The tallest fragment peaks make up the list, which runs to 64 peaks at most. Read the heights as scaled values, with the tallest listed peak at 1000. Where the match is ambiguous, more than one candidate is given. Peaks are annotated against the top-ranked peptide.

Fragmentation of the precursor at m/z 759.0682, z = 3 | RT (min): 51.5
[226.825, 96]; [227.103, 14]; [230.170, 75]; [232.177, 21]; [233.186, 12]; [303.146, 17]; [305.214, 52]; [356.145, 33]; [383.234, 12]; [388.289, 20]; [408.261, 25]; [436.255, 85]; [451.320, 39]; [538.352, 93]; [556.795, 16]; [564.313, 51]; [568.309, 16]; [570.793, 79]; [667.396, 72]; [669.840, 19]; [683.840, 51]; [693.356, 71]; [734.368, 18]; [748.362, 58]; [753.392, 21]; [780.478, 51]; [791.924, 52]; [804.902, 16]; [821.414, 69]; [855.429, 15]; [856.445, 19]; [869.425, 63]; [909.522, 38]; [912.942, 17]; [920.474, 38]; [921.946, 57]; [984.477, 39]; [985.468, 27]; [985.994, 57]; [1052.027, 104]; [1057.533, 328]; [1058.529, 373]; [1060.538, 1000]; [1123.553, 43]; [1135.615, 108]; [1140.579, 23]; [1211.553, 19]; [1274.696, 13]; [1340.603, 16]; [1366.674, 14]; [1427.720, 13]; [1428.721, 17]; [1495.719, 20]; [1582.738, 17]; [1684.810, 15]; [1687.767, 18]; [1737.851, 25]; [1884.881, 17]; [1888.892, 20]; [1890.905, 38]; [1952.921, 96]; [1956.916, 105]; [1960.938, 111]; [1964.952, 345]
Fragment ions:
- 451.320: y1 +K(+304.21)
- 538.352: y2 +S
- 667.396: y3 +E
- 780.478: y4 +I
- 909.522: y5 +E
- 1135.615: y7 +PE
- 568.309: y7²⁺
- 791.924: y10²⁺ +QYR
- 856.445: y11²⁺ +E
- 920.474: y12²⁺ +Q
- 436.255: b1 +(+304.21)-M
- 564.313: b2 +Q
- 693.356: b3 +E
- 821.414: b4 +Q
- 984.477: b5 +Y
- 1140.579: b6 +R
- 570.793: b6²⁺
- 1366.674: b8 +PE
- 683.840: b8²⁺
- 1495.719: b9 +E
- 748.362: b9²⁺
- 804.902: b10²⁺ +I
- 1737.851: b11 +E
- 869.425: b11²⁺
- 912.942: b12²⁺ +S
- 1274.696: y8-NH3
- 1123.553: b6-NH3
- 408.261: a1
- 753.392: precursor-NH3³⁺
- 356.145: int PEE
- 305.214: tag ion
Putative IDs:
#1 (+304.21)-MQEQYRPEEIESK(+304.21), probability 0.99
Mods: a TMTpro tag on the N-terminus and a TMTpro tag on K13; Chemical formula: C86[13C]14H161N21[15N]4O32S; Matched intensity: 31%; Observed mass: 2274.183 Da; Order taken from the database: P7-E8

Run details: Proteins were digested with trypsin. Source instrument: Orbitrap Fusion Lumos.